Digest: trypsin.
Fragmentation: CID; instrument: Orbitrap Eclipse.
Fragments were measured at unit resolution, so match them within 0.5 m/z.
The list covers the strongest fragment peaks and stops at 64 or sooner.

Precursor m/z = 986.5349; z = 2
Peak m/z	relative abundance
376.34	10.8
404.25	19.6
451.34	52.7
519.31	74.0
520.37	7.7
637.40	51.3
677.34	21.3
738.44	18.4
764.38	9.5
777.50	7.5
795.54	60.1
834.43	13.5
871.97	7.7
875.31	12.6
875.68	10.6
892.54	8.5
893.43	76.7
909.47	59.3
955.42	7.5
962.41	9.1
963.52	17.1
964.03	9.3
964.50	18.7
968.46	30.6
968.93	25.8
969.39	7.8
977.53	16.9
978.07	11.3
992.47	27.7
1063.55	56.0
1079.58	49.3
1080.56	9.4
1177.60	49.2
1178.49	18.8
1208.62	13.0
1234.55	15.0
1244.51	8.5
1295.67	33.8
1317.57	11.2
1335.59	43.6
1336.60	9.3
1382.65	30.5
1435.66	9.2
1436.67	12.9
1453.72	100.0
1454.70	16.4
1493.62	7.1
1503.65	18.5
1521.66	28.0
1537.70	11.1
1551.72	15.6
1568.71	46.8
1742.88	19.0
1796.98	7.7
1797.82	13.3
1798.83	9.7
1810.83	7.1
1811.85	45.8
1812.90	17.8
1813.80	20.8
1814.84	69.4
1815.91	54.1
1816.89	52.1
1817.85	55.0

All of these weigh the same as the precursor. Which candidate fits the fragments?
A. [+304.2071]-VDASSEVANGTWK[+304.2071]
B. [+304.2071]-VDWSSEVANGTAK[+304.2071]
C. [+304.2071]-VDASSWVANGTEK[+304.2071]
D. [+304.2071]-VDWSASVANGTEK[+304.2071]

The peptide is [+304.2071]-VDASSEVANGTWK[+304.2071] (A). Matching b and y ions: 22 for A, 8 for B, 13 for C and 8 for D.

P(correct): 0.99
What each peak is: a1 376.34 | b1 404.25 | y1 451.34 | b2 519.31 | b2 13C 520.37 | y2 637.40 | b4 677.34 | y3 738.44 | b5 764.38 | y4-H2O 777.50 | y4 795.54 | b6-H2O 875.31 | y5-NH3 892.54 | b6 893.43 | y5 909.47 | y6-H2O 962.41 | y6-NH3 963.52 | a7 964.50 | prec-H2O²⁺ 977.53 | b7 992.47 | b8 1063.55 | y7 1079.58 | y7 13C 1080.56 | b9 1177.60 | b9 13C 1178.49 | y8 1208.62 | b10 1234.55 | y9 1295.67 | b11-H2O 1317.57 | b11 1335.59 | b11 13C 1336.60 | y10 1382.65 | y11-H2O 1435.66 | y11-NH3 1436.67 | y11 1453.72 | y11 13C 1454.70 | a12 1493.62 | b12-H2O 1503.65 | b12 1521.66 | y12-NH3 1551.72 | y12 1568.71